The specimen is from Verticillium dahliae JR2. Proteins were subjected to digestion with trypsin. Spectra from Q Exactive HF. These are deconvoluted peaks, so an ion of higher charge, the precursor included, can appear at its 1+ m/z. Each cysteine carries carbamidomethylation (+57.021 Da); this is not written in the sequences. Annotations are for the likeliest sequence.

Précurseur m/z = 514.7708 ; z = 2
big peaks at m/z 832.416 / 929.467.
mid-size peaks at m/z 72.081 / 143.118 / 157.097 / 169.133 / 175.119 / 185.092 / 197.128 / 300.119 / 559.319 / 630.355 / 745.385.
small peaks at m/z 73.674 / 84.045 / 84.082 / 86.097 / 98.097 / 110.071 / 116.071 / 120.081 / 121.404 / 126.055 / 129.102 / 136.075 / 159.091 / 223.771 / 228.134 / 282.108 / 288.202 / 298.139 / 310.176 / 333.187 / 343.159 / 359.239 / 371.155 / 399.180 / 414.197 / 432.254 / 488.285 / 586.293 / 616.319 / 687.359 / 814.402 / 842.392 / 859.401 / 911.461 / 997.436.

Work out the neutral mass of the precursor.
1027.527 Da [(m/z − 1.00728) × 2].

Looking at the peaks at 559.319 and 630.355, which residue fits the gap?
Peak-to-peak difference 71.036; matches alanine (A), residue mass 71.037.

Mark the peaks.
175.12 y1
288.20 y2
359.24 y3
488.29 y4
559.32 y5
630.36 y6
745.39 y7
832.42 y8
929.47 y9
197.13 b2
814.40 y8-H2O
911.46 y9-H2O
169.13 a2
157.10 PS-CO internal
185.09 PS internal
282.11 PSD-H2O internal
300.12 PSD internal
343.16 AAEA internal
371.16 PSDA internal
72.08 V immonium
84.05 E-H2O immonium
86.10 L/I immonium

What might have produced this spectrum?
VPSDAAEALR (99%)